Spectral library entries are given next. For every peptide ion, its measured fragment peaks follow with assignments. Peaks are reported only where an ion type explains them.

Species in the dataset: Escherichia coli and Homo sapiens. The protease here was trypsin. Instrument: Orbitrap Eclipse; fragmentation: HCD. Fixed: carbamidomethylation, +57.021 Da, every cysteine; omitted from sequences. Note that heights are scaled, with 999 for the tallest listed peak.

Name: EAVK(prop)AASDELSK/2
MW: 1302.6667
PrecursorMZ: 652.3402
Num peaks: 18
129.102 175 y1-H2O
147.113 110 y1
173.092 94 a2
201.087 257 b2
234.145 120 y2
284.197 122 int VK(prop)
347.229 95 y3
355.234 80 int AVK(prop)
466.266 205 b4-H2O
476.272 96 y4
502.767 205 y9++
537.304 78 b5-H2O
552.302 144 y10++
678.331 210 y6
749.367 494 y7
820.404 999 y8
1004.524 358 y9
1103.594 72 y10
Chance of being right: 90%

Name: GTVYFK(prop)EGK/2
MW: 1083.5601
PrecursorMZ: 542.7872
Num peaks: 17
84.044 123 immonium E-H2O
84.081 604 immonium K-NH3
120.081 162 immonium F
129.102 485 y1-H2O
131.081 155 a2
136.076 705 immonium Y
147.113 235 y1
159.076 157 b2
204.134 291 y2
240.134 546 b3-H2O
315.167 123 y3-H2O
333.177 171 y3
495.260 157 int YFK(prop)
517.298 380 y4
664.367 698 y5
827.429 999 y6
926.497 208 y7
Chance of being right: 90%